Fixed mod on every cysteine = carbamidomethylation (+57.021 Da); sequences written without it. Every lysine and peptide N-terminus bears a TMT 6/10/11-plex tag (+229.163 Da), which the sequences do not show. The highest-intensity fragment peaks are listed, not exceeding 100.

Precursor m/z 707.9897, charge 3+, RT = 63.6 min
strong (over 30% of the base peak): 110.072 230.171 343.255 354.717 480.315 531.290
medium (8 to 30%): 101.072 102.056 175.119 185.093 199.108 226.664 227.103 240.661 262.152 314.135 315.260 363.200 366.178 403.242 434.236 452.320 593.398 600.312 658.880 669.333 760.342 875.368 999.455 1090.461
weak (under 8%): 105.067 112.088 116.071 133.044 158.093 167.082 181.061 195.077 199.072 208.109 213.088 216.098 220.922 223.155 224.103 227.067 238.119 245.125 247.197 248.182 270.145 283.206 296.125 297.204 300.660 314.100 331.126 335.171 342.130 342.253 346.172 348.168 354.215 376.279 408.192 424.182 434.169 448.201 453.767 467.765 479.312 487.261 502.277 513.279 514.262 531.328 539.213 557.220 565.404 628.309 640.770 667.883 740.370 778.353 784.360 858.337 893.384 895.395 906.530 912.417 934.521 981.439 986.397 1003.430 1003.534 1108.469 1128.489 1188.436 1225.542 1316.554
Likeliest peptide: IHIDPESQDCS(+79.97)PATSR, 98%
PTMs: phosphorylation on S11
Mass error: +3.4 ppm
Matched intensity: 78%
Protein match: PDZ and LIM domain protein 4 (Pdlim4, P70271)
Position in protein: 101-116
Organism: Mus musculus
Order not shown by the fragments: S7-S11
Assignments: imm. Q (101.072) | imm. E (102.056) | imm. H (110.072) | imm. R-NH3 (112.088) | imm. C(cam) (133.044) | y1-NH3 (158.093) | y1 (175.119) | internal-DP-CO (185.093) | internal-PE-CO (199.108) | internal-DP (213.088) | internal-SQ (216.098) | internal-PE (227.103) | tag ion (230.171) | b2(2+) (240.661) | y2-NH3 (245.125) | y2 (262.152) | internal-PAT (270.145) | internal-PES-H2O (296.125) | b3(2+) (297.204) | y6-H3PO4(2+) (300.660) | internal-PES (314.135) | a1 (315.260) | internal-SQD (331.126) | internal-DPE (342.130) | b1 (343.255) | y3-NH3 (346.172) | b4(2+) (354.717) | y3 (363.200) | internal-HID (366.178) | b5(2+) (403.242) | y4 (434.236) | a2 (452.320) | b6(2+) (467.765) | b2 (480.315) | b7-H2O(2+) (502.277) | y5-H2O (513.279) | y5-NH3 (514.262) | y5 (531.290) | internal-PESQD (557.220) | a3 (565.404) | b3 (593.398) | y6-H3PO4 (600.312) | y7-H3PO4 (760.342) | y8-H3PO4 (875.368) | a6 (906.530) | b6 (934.521) | y9-H3PO4 (1003.430) | y10-H3PO4 (1090.461) | y10 (1188.436) | y12-H3PO4 (1316.554)

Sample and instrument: The material is from Mus musculus. Enzymatic digestion was performed using trypsin. Fragmentation was done with HCD.